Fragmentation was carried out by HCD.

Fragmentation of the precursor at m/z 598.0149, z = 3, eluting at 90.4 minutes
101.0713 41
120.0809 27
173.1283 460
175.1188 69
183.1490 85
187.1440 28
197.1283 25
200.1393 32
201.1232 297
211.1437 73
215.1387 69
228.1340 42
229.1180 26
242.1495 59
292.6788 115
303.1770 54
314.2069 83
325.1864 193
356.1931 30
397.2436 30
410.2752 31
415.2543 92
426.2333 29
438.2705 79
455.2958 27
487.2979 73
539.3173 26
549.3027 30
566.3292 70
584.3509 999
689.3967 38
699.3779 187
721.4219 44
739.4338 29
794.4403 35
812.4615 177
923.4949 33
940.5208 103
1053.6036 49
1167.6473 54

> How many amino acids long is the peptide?
16 residues long.

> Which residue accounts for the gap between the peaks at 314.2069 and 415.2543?
The step is 101.0474; threonine (T) has residue mass 101.0477 and matches it.

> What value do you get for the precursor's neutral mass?
Neutral mass = 3 × (m/z − 1.00728) = 1791.023 Da.

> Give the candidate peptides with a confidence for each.
SLLTPLNLQIDPAIQR
Estimated confidence: secure

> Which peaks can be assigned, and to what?
Q immonium at 101.0713; a2 at 173.1283; y1 at 175.1188; int(PL-CO) at 183.1490; int(LT-CO) at 187.1440; int(LT-H2O) at 197.1283; int(LN-CO) at 200.1393; b2 at 201.1232; int(PL) at 211.1437; int(LT) at 215.1387; int(LN) at 228.1340; int(ID) at 229.1180; int(LQ) at 242.1495; y5^2 at 292.6788; y2 at 303.1770; b3 at 314.2069; int(PLN) at 325.1864; int(NLQ) at 356.1931; b4-H2O at 397.2436; b4 at 415.2543; int(TPLN) at 426.2333; int(PLNL) at 438.2705; y4 at 487.2979; int(PLNLQ) at 566.3292; y5 at 584.3509; y12^2 at 689.3967; y6 at 699.3779; b7-H2O at 721.4219; b7 at 739.4338; y7 at 812.4615; y8-NH3 at 923.4949; y8 at 940.5208; y9 at 1053.6036; y10 at 1167.6473

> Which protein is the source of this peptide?
Keratin, type II cytoskeletal 6B (KRT6B, P04259), residues 143 to 158; it is shared, with other genes numbering 1.

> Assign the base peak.
m/z 584.3509 corresponds to y5, i.e. the last 5 residues (PAIQR), charge 1+.

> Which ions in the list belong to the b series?
b2, b3, b4 and b7.